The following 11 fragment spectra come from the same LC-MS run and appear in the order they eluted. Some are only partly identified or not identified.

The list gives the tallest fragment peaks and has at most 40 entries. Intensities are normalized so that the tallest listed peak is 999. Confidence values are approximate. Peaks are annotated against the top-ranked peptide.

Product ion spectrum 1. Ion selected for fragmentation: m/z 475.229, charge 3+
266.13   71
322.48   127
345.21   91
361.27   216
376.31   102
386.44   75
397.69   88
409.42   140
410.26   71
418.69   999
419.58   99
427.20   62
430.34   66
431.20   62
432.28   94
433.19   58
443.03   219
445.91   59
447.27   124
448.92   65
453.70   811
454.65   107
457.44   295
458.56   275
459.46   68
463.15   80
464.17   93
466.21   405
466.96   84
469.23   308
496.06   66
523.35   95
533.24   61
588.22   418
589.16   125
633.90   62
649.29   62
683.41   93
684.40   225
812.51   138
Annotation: none
Candidate sequences: unknown

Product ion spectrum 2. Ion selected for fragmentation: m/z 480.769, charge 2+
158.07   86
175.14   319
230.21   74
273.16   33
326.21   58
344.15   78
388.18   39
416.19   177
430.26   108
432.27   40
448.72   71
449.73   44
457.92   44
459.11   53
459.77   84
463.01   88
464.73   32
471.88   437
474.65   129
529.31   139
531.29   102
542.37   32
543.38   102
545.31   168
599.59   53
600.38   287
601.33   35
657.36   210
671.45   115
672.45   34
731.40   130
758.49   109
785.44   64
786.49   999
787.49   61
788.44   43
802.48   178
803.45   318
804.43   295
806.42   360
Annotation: 175.14: y1+ +R, 432.27: y4+ +AGE, 545.31: y5+ +L, 273.16: y5++, 416.19: b2+ +[+229.1629]-GE, 529.31: b3+ +L, 600.38: b4+ +A, 657.36: b5+ +G, 786.49: b6+ +E, 158.07: y1-NH3+, 344.15: y3-NH3+, 388.18: a2+, 471.88: precursor-H2O++, 601.33: b4+ 13C, 787.49: b6+ 13C
Candidate sequences: {"[+229.1629]-GELAGER": "leaning, 70%", "something unlisted": "doubtful, 30%"}

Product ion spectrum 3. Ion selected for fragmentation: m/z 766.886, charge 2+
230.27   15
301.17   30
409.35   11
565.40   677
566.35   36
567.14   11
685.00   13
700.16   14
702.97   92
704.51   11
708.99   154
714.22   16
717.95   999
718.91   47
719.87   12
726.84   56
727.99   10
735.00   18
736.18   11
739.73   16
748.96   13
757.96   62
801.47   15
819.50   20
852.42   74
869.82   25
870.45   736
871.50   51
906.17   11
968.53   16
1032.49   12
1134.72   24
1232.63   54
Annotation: 565.40: y5+, 819.50: y7+ +SS[+79.9663], 1232.63: y11+, 301.17: b1+ +[+229.1629]-A, 968.53: b7+, 1134.72: y11-H3PO4+, 870.45: b7-H3PO4+, 717.95: precursor-H3PO4++, 757.96: precursor-H2O++, 566.35: y5+ 13C, 871.50: b7-H3PO4+ 13C
Candidate sequences: {"[+229.1629]-APQTSSS[+79.9663]PPPVR": "leaning, 75%", "something unlisted": "doubtful, 25%"}

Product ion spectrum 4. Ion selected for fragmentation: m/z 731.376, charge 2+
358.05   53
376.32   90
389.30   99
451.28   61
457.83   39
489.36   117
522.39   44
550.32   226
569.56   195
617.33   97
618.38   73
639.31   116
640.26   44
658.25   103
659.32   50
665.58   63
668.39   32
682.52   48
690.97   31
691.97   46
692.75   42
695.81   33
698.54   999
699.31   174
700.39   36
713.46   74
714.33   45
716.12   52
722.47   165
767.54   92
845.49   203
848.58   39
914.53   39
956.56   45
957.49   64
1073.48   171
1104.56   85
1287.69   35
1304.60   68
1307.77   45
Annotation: 389.30: y3+ +TLR, 845.49: y7+, 1104.56: y10+ +SGD, 617.33: b4+, 1073.48: b8+, 1287.69: b10+ +TL, 722.47: precursor-H2O++
Candidate sequences: {"[+229.1629]-QSGDNLNDTLR": "leaning, 65%", "something unlisted": "doubtful, 35%"}

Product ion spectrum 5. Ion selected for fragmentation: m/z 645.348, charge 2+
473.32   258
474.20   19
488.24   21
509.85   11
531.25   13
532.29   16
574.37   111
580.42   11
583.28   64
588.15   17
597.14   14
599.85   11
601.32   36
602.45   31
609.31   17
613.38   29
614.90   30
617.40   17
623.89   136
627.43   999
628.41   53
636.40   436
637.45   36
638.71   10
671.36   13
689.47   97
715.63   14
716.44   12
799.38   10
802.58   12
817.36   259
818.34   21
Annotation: none
Candidate sequences: none found

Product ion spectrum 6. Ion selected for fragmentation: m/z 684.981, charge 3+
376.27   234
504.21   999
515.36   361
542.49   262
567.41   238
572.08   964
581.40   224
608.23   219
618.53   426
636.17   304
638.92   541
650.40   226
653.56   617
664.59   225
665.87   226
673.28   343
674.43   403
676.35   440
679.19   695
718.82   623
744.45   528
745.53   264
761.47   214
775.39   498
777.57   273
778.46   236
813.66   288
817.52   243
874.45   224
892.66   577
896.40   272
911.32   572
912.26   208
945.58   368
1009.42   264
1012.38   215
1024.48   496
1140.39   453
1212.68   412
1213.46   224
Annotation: none
Candidate sequences: no reliable match

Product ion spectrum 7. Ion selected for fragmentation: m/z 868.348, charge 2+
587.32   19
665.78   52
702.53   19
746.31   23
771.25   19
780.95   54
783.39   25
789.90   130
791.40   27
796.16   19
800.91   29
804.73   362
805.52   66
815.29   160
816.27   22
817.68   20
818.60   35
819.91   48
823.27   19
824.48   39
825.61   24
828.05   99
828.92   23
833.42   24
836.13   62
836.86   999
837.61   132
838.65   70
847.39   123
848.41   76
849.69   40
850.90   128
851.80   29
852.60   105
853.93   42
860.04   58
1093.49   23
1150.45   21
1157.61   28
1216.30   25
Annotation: none
Candidate sequences: not identified

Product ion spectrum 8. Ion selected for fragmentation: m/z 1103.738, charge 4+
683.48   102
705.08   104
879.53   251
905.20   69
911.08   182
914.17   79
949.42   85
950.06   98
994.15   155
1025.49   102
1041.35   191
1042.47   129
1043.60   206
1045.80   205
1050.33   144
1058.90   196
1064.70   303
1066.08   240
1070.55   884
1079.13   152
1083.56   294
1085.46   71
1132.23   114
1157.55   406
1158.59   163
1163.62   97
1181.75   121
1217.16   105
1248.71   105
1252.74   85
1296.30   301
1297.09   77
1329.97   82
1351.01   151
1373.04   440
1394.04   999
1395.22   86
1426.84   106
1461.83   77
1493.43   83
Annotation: 911.08: y16++, 1493.43: y27++, 683.48: b5+, 1157.55: b9+, 1426.84: b12+ +PTA, 994.15: b18++, 1043.60: b19++ +V, 1296.30: b23++, 1394.04: b25++ +PP
Candidate sequences: {"[+229.1629]-LGLGIDEDDPTADDTSAAVTEEM[+15.9949]PPLEGDDDTSRM[+15.9949]EEVD": "tentative, 60%", "something unlisted": "tentative, 40%"}

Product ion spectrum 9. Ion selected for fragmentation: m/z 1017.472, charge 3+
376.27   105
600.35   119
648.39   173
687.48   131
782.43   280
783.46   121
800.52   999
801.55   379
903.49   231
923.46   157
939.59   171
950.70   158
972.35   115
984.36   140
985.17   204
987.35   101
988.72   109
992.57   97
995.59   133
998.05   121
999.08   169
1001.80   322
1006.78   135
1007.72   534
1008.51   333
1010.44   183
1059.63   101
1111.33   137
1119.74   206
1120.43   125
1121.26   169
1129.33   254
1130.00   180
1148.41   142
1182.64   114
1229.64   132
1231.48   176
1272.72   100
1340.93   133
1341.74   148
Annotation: none
Candidate sequences: unassigned

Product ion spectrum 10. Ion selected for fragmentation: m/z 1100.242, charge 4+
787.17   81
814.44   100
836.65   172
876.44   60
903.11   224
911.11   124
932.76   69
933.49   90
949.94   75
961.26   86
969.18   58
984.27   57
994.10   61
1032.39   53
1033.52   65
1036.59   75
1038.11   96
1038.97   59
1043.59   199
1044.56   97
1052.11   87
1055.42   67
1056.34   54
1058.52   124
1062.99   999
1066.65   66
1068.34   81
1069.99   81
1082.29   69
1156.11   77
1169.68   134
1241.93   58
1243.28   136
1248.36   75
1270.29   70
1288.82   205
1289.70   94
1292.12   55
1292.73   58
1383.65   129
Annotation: none
Candidate sequences: unknown

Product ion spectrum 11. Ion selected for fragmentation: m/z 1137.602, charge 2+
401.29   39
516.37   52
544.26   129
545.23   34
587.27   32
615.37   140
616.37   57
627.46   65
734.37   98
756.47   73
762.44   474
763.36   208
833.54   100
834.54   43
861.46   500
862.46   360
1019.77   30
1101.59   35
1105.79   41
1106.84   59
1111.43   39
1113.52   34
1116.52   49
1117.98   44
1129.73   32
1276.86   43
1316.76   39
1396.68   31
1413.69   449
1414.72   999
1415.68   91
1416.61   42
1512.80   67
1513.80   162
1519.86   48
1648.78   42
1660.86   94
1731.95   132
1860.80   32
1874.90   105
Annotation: 401.29: y3+ +PER, 627.46: y5+ +LL, 756.47: y6+ +E, 1316.76: y11+, 1413.69: y12+ +P, 1512.80: y13+ +V, 544.26: b3+ +[+229.1629]-GQE, 615.37: b4+ +A, 762.44: b5+ +F, 861.46: b6+ +V, 1276.86: b10+, 1396.68: y12-NH3+, 516.37: a3+, 587.27: a4+, 734.37: a5+, 833.54: a6+, 545.23: b3+ 13C, 616.37: b4+ 13C, 763.36: b5+ 13C
Candidate sequences: {"[+229.1629]-GQEAFVPGFNIEELLPER": "confident, 99%"}
Modified residues: a TMT 6/10/11-plex tag on the N-terminus
Taxon: Homo sapiens

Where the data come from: The biological source of the sample is Homo sapiens. Enzyme: trypsin. Data were collected with CID fragmentation on Orbitrap Fusion Lumos. The fragment scans are low resolution (about ±0.5 m/z).